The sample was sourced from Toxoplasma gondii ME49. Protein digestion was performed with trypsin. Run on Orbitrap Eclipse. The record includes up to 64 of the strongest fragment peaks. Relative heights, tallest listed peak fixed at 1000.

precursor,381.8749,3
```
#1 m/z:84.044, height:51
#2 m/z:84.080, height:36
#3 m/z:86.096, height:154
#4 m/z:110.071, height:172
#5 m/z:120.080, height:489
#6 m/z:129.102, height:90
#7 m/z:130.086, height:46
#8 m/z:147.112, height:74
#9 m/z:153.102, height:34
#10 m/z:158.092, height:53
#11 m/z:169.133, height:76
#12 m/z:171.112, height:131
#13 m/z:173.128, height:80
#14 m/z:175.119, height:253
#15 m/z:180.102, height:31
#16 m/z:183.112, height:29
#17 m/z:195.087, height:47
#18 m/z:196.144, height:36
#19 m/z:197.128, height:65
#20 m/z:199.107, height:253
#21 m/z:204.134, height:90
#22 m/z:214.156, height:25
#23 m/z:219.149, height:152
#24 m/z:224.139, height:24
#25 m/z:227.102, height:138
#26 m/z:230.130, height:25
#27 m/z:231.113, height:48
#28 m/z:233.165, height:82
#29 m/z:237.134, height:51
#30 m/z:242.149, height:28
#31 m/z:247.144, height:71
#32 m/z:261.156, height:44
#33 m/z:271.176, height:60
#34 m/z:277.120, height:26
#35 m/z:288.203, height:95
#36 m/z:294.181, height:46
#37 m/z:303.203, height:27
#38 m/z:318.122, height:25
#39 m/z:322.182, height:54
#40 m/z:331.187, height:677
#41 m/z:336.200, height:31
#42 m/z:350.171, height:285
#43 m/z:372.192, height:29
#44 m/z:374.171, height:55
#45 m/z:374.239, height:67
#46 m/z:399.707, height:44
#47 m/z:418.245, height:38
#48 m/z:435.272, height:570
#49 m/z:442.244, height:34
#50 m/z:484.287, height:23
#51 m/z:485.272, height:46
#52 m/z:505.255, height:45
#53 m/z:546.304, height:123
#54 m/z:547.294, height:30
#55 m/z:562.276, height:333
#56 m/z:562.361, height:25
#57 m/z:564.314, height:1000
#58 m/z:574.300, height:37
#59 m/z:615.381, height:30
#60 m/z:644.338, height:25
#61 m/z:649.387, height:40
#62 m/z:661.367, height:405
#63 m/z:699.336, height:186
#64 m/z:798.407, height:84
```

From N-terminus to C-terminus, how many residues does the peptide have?
10 residues long.

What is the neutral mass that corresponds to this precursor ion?
1142.603 Da, i.e. (m/z − 1.00728) × 3.

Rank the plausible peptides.
VFVVHGGLC(cam)R
Confidence: 98%

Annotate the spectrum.
120.080 → imm F
562.276 → y5+
350.171 → y6++
175.119 → y1+
699.336 → y6+
110.071 → imm H
86.096 → imm L/I
219.149 → a2+
798.407 → y7+
247.144 → b2+
158.092 → y1-NH3+
505.255 → y4+
399.707 → y7++
318.122 → y2-NH3+

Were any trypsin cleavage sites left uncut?
None.

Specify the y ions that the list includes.
y1, y4, y5, y6 and y7.

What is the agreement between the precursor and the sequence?
The calculated m/z equals 381.8746; accordingly, the error equals +0.9 ppm.